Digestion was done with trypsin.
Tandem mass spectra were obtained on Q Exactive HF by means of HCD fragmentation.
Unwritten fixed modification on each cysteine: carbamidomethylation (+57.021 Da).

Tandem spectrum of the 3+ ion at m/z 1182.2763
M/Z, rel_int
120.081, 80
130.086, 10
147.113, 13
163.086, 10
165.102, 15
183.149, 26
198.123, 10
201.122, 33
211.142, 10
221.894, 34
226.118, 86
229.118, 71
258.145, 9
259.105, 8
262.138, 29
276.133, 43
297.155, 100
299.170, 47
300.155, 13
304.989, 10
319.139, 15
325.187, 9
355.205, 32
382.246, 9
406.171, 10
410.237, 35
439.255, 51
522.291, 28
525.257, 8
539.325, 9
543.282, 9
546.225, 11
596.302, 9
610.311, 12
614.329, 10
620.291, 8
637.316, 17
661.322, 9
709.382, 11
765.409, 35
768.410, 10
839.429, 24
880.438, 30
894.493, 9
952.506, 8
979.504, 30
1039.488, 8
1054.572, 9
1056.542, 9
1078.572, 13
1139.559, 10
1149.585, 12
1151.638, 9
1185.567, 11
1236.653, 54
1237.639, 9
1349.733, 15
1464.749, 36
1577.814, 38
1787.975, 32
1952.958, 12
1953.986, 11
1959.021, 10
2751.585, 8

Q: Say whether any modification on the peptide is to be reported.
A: No, none.

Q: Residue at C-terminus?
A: It is lysine (K).

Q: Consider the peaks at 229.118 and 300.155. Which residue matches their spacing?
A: Gap of 71.037 observed, consistent with residue mass 71.037 for alanine (A).

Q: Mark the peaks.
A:
- immonium F, 120.081
- y1-NH3, 130.086
- y1, 147.113
- int PL-CO, 183.149
- int PQ-CO, 198.123
- a2, 201.122
- int PL, 211.142
- int PQ, 226.118
- b2, 229.118
- int SAV, 258.145
- y2, 262.138
- int APQ, 297.155
- b3, 300.155
- int NPL, 325.187
- int PQAL, 410.237
- int PLLD, 439.255
- y4, 522.291
- b5, 525.257
- b6, 596.302
- y11-NH3^2, 610.311
- y5-NH3, 620.291
- y5, 637.316
- b7, 709.382
- y6, 765.409
- y7, 880.438
- y16^2, 894.493
- y8, 979.504
- b10, 1039.488
- y9, 1078.572
- y11, 1236.653
- y12, 1349.733
- y13, 1464.749
- y14, 1577.814
- y16, 1787.975
- y18, 1959.021

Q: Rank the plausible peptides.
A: VEAPQALSENVLFGMGNPLLDISAVVDKDFLDK
Assignment confidence: firm
Competing matches: n/a